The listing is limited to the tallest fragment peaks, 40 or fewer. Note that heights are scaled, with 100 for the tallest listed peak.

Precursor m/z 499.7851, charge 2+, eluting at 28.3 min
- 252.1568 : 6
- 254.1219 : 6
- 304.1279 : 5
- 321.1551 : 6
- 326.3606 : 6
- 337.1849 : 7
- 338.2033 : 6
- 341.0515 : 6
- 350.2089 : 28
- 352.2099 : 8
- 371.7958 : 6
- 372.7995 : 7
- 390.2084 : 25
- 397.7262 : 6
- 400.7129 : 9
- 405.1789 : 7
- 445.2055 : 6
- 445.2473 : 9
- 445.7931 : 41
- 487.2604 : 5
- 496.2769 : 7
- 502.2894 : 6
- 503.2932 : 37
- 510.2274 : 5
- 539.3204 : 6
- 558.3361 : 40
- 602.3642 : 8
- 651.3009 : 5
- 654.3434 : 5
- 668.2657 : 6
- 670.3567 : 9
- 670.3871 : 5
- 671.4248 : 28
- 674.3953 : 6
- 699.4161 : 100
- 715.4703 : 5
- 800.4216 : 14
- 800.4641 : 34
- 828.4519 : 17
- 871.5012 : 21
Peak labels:
  350.2089 y7(2+)
  390.2084 y4
  496.2769 b5
  503.2932 y5
  602.3642 y6
  699.4161 y7
  828.4519 y8
Sequences that fit:
  GLEPVLSGAR (99%)
Elemental formula: C43H75N13O14 | Monoisotopic mass: 997.5556 Da | Precursor error: +0.0 ppm | Backbone bonds with an ion: 5 of 9 | Protein match: Formamidopyrimidine-DNA glycosylase (mutM, B8GVY4)

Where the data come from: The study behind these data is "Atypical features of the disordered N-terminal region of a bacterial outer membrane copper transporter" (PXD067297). Organism(s): Caulobacter vibrioides NA1000. Experimental condition: strain: NA1000; medium: PYE. Enzymatic digestion was performed using trypsin. MS instrument: timsTOF Pro.